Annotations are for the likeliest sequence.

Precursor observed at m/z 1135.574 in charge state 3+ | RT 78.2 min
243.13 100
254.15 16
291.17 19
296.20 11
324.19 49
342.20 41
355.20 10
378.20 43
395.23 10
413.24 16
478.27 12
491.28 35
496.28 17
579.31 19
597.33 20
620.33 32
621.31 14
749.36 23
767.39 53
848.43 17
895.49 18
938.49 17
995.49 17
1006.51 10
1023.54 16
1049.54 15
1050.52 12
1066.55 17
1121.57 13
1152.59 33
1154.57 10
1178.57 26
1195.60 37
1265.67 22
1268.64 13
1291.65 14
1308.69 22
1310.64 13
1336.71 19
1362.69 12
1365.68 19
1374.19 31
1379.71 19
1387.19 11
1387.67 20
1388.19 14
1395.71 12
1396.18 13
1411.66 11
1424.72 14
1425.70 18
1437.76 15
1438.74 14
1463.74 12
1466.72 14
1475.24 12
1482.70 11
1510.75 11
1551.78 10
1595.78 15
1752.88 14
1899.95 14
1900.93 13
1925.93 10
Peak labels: no ion series assigned
Assignment: no confident match
Observed mass: 3403.700 Da

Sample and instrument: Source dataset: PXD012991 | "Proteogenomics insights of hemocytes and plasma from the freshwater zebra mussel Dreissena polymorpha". Source organism: Dreissena polymorpha. Protease for the digest: trypsin. Note that the instrument was Q Exactive.